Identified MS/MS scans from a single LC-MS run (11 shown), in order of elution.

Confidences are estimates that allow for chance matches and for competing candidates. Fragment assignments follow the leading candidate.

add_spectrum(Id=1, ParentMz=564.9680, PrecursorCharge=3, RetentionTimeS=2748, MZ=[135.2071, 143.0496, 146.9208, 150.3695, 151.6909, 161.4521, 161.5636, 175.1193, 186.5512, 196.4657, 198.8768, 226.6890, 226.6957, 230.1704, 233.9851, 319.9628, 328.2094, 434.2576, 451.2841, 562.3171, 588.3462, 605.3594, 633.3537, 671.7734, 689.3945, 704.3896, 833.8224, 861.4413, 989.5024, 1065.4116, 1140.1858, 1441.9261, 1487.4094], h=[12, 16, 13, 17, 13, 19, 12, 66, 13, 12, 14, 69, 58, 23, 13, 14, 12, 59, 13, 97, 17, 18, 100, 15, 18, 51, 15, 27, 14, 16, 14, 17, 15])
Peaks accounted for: y1 +R 175.1193, y5 588.3462, y6 +T 689.3945, y8 +GD 861.4413, y9 +Q 989.5024, b1 +(tmtpro)-E 434.2576, b2 +Q 562.3171, b3 +A 633.3537, b4 +A 704.3896, a3 605.3594
Best match: (tmtpro)-EQAAQGDTTALQR
Match probability: 0.99
Mass error: +3.5 ppm
Protein: Utrophin (Utrn, G3V7L1)
Protein positions: 1042-1054
Species: Rattus norvegicus

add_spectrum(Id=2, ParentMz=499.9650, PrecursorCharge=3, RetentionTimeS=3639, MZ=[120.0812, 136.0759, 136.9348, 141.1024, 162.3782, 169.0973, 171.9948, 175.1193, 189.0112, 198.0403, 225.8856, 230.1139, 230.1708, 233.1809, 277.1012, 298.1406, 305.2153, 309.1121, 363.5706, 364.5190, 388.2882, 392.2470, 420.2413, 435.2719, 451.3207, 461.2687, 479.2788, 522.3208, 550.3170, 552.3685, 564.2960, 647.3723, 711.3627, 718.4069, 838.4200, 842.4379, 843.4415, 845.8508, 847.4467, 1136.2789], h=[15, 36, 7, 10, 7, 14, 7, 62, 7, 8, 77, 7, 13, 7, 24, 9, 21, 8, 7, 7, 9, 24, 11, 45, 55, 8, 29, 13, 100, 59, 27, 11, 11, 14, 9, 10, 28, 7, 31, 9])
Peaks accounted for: y1 +K(tmtpro) 451.3207, y2 +T 552.3685, b1 +(tmtpro)-S 392.2470, b2 +S 479.2788, b3 +A 550.3170, b4 +P 647.3723, b5 +A 718.4069, b6 +E 847.4467, b2-H2O 461.2687, a3 522.3208, internal PAE 298.1406, intact tag 305.2153
Best match: (tmtpro)-SSAPAEVTK(tmtpro)
Match probability: 0.99
Mass error: +2.4 ppm
Protein: Endothelin receptor type B (Ednrb, P21451)
Protein positions: 66-74
Species: Rattus norvegicus

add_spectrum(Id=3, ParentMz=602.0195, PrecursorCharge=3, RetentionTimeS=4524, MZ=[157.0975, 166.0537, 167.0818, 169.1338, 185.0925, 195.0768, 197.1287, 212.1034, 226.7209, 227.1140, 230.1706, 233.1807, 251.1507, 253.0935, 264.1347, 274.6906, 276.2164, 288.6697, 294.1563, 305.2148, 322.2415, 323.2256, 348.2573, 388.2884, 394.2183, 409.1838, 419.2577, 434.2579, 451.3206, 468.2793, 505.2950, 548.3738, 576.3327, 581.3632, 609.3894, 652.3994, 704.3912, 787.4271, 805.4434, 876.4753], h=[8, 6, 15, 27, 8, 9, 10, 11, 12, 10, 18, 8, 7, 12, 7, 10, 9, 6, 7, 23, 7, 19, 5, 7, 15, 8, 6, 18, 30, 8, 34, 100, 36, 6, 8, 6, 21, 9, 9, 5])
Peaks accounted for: y1 +K(tmtpro) 451.3206, y2 +P 548.3738, y2 2+ 274.6906, b1 +(tmtpro)-E 434.2579, b2 +A 505.2950, b3 +A 576.3327, b4 +Q 704.3912, b5 +T 805.4434, b6 +A 876.4753, b5-H2O 787.4271, internal PS-CO 157.0975, internal PS-H2O 167.0818, internal PV-CO 169.1338, internal PS 185.0925, internal PV 197.1287, intact tag 305.2148
Best match: (tmtpro)-EAAQTAPSPVPK(tmtpro)
Match probability: 0.99
Mass error: -1.1 ppm
Protein: G1/S-specific cyclin-D3 (Ccnd3, P48961)
Protein positions: 258-269
Species: Rattus norvegicus

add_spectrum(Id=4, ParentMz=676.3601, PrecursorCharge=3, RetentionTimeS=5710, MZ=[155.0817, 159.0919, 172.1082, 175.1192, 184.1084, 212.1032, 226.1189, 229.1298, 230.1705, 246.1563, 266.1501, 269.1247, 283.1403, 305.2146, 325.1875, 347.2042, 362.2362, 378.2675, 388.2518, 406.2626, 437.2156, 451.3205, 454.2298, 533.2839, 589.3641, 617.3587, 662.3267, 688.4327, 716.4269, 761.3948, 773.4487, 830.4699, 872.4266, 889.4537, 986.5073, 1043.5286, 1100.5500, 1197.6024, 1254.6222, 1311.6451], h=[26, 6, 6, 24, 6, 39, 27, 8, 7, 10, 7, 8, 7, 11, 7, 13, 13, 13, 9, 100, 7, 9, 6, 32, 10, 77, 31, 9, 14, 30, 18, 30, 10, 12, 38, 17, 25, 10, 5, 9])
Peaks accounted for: y1 +R 175.1192, y2 +A 246.1563, y3 +T 347.2042, y4 +W 533.2839, y5 +E 662.3267, y6 +V 761.3948, y7 +Q 889.4537, y8 +P 986.5073, y9 +G 1043.5286, y10 +G 1100.5500, y11 +P 1197.6024, y12 +G 1254.6222, y13 +G 1311.6451, b1 +(tmtpro)-T 406.2626, b3 +PN 617.3587, b4 +V 716.4269, b5 +G 773.4487, b6 +G 830.4699, y2-NH3 229.1298, y7-NH3 872.4266, a1 378.2675, a3 589.3641, a4 688.4327, internal GP 155.0817, internal PN-CO 184.1084, internal PN 212.1032, internal PQ 226.1189, internal GGPG 269.1247, internal GPQ 283.1403, internal PQV 325.1875, internal PGGPQ 437.2156, internal PQVE 454.2298, immonium W 159.0919, intact tag 305.2146
Best match: (tmtpro)-TPNVGGPGGPQVEWTAR
Match probability: 0.99
Mass error: +1.4 ppm
Protein: Myosin heavy chain 14 (Myh14, A0A8I6A9A3)
Protein positions: 33-49
Species: Rattus norvegicus

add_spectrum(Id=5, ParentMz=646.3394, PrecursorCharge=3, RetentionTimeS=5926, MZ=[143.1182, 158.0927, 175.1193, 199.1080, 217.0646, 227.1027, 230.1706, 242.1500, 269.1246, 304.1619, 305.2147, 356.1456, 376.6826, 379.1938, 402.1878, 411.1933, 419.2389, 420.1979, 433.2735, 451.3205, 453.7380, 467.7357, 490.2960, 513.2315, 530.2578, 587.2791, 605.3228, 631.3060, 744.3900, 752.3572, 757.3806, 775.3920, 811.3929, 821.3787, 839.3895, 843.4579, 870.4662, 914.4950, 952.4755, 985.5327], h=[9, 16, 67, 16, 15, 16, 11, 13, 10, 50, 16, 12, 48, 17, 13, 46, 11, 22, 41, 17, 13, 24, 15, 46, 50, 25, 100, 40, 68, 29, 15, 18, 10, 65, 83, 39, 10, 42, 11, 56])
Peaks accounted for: y1 +R 175.1193, y2 +E 304.1619, y4 +PE 530.2578, y5 +T 631.3060, y6 +L 744.3900, y7 +V 843.4579, y8 +A 914.4950, y9 +A 985.5327, b1 +(tmtpro)-Q 433.2735, b2 +G 490.2960, b3 +D 605.3228, b4 +M(ox) 752.3572, b5 +S 839.3895, b6 +L 952.4755, y1-NH3 158.0927, y4-NH3 513.2315, b5-CH4SO 775.3920, b5-H2O 821.3787, a5 811.3929, internal TP 199.1080, internal PE 227.1027, internal AAV 242.1500, internal PEE 356.1456, intact tag 305.2147
Best match: (tmtpro)-QGDM(ox)SLAAVLTPEER
Match probability: 0.99
Mass error: +3.5 ppm
Protein: RCG25289 (Epm2aip1, A6I3J2)
Protein positions: 83-97
Species: Rattus norvegicus

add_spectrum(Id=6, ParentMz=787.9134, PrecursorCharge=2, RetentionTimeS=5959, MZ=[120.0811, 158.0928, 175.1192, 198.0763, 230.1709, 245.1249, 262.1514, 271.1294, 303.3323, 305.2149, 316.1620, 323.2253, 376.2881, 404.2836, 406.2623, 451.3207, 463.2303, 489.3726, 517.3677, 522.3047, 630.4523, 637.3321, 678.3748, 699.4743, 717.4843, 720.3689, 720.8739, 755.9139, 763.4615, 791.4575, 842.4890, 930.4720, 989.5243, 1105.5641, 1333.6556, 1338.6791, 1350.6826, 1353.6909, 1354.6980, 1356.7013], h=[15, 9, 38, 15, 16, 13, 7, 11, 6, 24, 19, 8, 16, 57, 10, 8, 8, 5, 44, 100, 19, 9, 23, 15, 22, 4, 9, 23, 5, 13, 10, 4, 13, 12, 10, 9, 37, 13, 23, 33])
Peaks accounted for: y1 +R 175.1192, y2 +S 262.1514, y4 +FL 522.3047, y5 +D 637.3321, b1 +(tmtpro)-T 406.2623, b4 +GTN 678.3748, b5 +L 791.4575, y1-NH3 158.0928, y2-NH3 245.1249, y6-CH4SO 720.3689, y10-CH4SO 1105.5641, b7-CH4SO 989.5243, a5 763.4615, precursor-CH4SO 2+ 755.9139, immonium F 120.0811, intact tag 305.2149
Best match: (tmtpro)-TGTNLM(ox)DFLSR
Match probability: 0.99
Mass error: +1.8 ppm
Protein: Apolipoprotein A-II (Apoa2, P04638)
Protein positions: 79-89
Species: Rattus norvegicus

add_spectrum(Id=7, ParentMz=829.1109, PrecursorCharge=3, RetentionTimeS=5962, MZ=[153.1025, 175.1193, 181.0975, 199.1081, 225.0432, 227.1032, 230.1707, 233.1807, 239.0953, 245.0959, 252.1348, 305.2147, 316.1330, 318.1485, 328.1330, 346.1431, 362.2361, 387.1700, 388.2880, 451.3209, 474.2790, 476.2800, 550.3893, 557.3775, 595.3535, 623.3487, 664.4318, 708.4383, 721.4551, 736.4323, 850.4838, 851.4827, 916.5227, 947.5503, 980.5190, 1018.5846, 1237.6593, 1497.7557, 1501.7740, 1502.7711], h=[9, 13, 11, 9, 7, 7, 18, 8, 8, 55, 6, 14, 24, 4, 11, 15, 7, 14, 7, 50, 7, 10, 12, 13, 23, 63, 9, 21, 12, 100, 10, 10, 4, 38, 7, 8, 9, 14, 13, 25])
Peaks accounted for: y1 +K(tmtpro) 451.3209, y2 +V 550.3893, y3 +N 664.4318, y4 +G 721.4551, y6 +PE 947.5503, y6 2+ 474.2790, y7 +A 1018.5846, b1 +(tmtpro)-G 362.2361, b3 +GG 476.2800, b4 +F 623.3487, b5 +L 736.4323, b7 +PM(ox) 980.5190, b7-CH4SO 916.5227, a4 595.3535, a5 708.4383, internal TP-H2O 181.0975, internal TP 199.1081, internal PE 227.1032, internal PM(ox) 245.0959, internal PM(ox)A 316.1330, internal PM(ox)T-H2O 328.1330, internal PM(ox)T 346.1431, internal PM(ox)AA 387.1700, intact tag 305.2147
Best match: (tmtpro)-GGGFLPM(ox)TPM(ox)AAAPEGNVK(tmtpro)
Match probability: 0.99
Mass error: +4.3 ppm
Protein: Inositol 1,4,5-trisphosphate-gated calcium channel ITPR1 (Itpr1, P29994)
Protein positions: 938-956
Species: Rattus norvegicus

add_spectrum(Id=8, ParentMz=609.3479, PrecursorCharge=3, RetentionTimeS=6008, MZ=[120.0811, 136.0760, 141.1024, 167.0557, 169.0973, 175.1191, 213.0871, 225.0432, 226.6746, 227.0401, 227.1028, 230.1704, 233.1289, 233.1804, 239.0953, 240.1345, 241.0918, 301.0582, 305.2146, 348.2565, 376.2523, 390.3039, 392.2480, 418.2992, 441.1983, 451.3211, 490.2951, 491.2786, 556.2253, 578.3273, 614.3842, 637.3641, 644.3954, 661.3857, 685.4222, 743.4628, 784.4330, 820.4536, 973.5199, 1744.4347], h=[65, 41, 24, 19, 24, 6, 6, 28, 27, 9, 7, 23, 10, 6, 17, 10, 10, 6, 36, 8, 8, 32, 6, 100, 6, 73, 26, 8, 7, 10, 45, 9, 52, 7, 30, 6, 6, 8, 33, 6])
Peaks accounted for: y1 +K(tmtpro) 451.3211, y2 +Y 614.3842, y3 +A 685.4222, b1 +(tmtpro)-L 418.2992, b3 +PE 644.3954, b4 +V 743.4628, b6 +DD 973.5199, a1 390.3039, internal PA-CO 141.1024, internal PA 169.0973, internal DP 213.0871, internal PE 227.1028, internal PAA 240.1345, internal PEVD 441.1983, internal PEVDD 556.2253, immonium Y 136.0760, intact tag 305.2146
Best match: (tmtpro)-LPEVDDPAAYK(tmtpro)
Match probability: 0.99
Mass error: +5.5 ppm
Protein: Receptor-type tyrosine-protein phosphatase N2 (Ptprn2, Q63475)
Protein positions: 368-378
Species: Rattus norvegicus

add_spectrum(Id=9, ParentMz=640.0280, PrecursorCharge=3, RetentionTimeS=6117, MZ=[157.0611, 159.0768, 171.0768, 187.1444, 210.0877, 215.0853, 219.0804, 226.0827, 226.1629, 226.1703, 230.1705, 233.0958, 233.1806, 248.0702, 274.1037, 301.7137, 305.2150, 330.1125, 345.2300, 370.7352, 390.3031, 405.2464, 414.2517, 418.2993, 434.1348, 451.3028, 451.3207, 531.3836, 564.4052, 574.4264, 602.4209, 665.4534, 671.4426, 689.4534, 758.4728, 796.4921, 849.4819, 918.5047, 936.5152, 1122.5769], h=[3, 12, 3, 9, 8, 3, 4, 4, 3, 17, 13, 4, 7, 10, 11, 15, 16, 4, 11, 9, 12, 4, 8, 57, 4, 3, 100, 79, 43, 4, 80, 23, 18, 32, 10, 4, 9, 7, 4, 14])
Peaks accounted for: y1 +K(tmtpro) 451.3207, y1 2+ 226.1629, y2 +I 564.4052, y3 +T 665.4534, y4 +M 796.4921, b1 +(tmtpro)-L 418.2993, b2 +L 531.3836, b3 +A 602.4209, b4 +S 689.4534, b5 +C(cam) 849.4819, b6 +S 936.5152, b8 +AD 1122.5769, b4-H2O 671.4426, b6-H2O 918.5047, a1 390.3031, a3 574.4264, internal AS 159.0768, internal MT-H2O 215.0853, internal MT 233.0958, internal SC(cam) 248.0702, internal SAD 274.1037, internal C(cam)SAD 434.1348, intact tag 305.2150
Best match: (tmtpro)-LLASC(cam)SADMTIK(tmtpro)
Match probability: 0.99
Mass error: +3.2 ppm
Protein: Platelet-activating factor acetylhydrolase IB subunit alpha (Pafah1b1, P63004)
Protein positions: 164-175
Species: Rattus norvegicus

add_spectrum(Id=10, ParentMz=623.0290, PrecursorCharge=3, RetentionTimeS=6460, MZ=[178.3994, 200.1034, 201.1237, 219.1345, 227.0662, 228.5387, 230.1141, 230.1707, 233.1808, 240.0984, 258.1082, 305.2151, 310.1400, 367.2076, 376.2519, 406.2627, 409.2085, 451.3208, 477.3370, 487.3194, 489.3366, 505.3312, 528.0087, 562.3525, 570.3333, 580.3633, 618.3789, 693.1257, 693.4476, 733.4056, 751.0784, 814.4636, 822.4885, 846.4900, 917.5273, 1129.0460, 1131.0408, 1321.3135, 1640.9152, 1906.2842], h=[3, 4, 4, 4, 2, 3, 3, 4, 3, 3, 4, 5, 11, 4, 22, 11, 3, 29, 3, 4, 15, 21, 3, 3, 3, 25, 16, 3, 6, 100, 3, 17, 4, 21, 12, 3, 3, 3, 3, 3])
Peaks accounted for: y1 +K(tmtpro) 451.3208, y2 +E 580.3633, y3 +L 693.4476, y4 +E 822.4885, b1 +(tmtpro)-A 376.2519, b2 +L 489.3366, b3 +E 618.3789, b4 +D 733.4056, b5 +L 846.4900, b6 +A 917.5273, y2-H2O 562.3525, internal AQ 200.1034, internal QE-CO 230.1141, internal QE-H2O 240.0984, internal QE 258.1082, intact tag 305.2151
Best match: (tmtpro)-ALEDLAQELEK(tmtpro)
Match probability: 0.99
Mass error: +3.0 ppm

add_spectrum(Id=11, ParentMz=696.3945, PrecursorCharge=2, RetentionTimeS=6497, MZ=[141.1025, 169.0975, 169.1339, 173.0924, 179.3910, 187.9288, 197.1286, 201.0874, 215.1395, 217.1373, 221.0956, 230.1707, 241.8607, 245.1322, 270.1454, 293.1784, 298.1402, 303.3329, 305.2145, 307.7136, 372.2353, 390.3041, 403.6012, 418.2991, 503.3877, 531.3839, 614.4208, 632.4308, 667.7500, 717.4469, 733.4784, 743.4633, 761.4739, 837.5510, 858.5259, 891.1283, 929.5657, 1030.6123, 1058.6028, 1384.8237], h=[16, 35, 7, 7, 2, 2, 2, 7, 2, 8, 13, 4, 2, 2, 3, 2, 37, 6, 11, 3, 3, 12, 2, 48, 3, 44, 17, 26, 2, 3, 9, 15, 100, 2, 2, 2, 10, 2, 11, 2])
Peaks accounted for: y2 +MA 221.0956, b1 +(tmtpro)-L 418.2991, b2 +I 531.3839, b3 +T 632.4308, b4 +E 761.4739, b5 +P 858.5259, b6 +A 929.5657, b7 +E 1058.6028, b3-H2O 614.4208, b4-H2O 743.4633, a1 390.3041, a2 503.3877, a4 733.4784, a7 1030.6123, internal PA-CO 141.1025, internal PA 169.0975, internal AE-CO 173.0924, internal IT-H2O 197.1286, internal AE 201.0874, internal IT 215.1395, internal IM-CO 217.1373, internal IM 245.1322, internal EPA 298.1402, intact tag 305.2145
Best match: (tmtpro)-LITEPAEIMA
Match probability: 0.99
Mass error: +3.0 ppm
Protein: Adenylyl cyclase-associated protein 2 (Cap2, P52481)
Protein positions: 468-477
Species: Rattus norvegicus

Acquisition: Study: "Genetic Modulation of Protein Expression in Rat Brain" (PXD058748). Species: Rattus norvegicus. Recorded for this sample: material: whole brain. Proteolytic enzyme: trypsin. Setup: Orbitrap Fusion, HCD.